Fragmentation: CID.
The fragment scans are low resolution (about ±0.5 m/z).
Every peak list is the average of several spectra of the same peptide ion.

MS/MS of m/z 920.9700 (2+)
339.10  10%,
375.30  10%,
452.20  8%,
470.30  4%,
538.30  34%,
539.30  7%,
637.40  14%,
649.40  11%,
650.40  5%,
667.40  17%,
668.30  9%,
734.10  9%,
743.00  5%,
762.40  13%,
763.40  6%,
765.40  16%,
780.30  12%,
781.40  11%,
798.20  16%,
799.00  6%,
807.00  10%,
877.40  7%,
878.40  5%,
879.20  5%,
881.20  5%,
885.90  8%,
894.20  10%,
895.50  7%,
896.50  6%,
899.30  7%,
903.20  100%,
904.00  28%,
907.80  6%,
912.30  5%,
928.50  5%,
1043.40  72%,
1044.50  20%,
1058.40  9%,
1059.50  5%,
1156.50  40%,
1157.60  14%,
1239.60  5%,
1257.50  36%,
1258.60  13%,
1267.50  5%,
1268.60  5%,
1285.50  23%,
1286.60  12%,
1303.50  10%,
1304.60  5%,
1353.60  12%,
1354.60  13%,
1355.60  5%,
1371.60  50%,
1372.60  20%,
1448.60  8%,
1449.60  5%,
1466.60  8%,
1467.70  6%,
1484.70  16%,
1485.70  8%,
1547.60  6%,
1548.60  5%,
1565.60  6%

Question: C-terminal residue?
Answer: The residue is lysine (K).

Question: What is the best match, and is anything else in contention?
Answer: EVGALNTLDYQVYVEK
Conf.: 0.99

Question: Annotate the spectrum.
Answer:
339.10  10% b(4)-H2O+,
375.30  10% y(3)+,
452.20  8% b(5)-H2O+,
470.30  4% b(5)+,
538.30  34% y(4)+,
539.30  7% y(4)+ isotope,
637.40  14% y(5)+,
649.40  11% none,
650.40  5% none,
667.40  17% b(7)-H2O+,
668.30  9% none,
734.10  9% none,
743.00  5% y(12)++,
762.40  13% none,
763.40  6% none,
765.40  16% y(6)+,
780.30  12% b(8)-H2O+,
781.40  11% none,
798.20  16% none,
799.00  6% none,
807.00  10% y(14)++,
877.40  7% none,
878.40  5% none,
879.20  5% none,
881.20  5% none,
885.90  8% none,
894.20  10% none,
895.50  7% b(9)-H2O+,
896.50  6% none,
899.30  7% none,
903.20  100% none,
904.00  28% none,
907.80  6% none,
912.30  5% none,
928.50  5% y(7)+,
1043.40  72% y(8)+,
1044.50  20% y(8)+ isotope,
1058.40  9% b(10)-H2O+,
1059.50  5% none,
1156.50  40% y(9)+,
1157.60  14% y(9)+ isotope,
1239.60  5% y(10)-H2O+,
1257.50  36% y(10)+,
1258.60  13% y(10)+ isotope,
1267.50  5% none,
1268.60  5% none,
1285.50  23% b(12)-H2O+,
1286.60  12% none,
1303.50  10% b(12)+,
1304.60  5% b(12)+ isotope,
1353.60  12% y(11)-H2O+,
1354.60  13% y(11)-NH3+,
1355.60  5% y(11)-NH3+ isotope,
1371.60  50% y(11)+,
1372.60  20% y(11)+ isotope,
1448.60  8% b(13)-H2O+,
1449.60  5% none,
1466.60  8% b(13)+,
1467.70  6% none,
1484.70  16% y(12)+,
1485.70  8% y(12)+ isotope,
1547.60  6% b(14)-H2O+,
1548.60  5% none,
1565.60  6% b(14)+

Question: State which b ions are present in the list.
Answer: b5, b12, b13 and b14.

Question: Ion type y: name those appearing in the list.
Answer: y3, y4, y5, y6, y7, y8, y9, y10, y11, y12 and y14.

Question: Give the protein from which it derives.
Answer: Inorganic pyrophosphatase (ppa1, P19117), residues 8 to 23.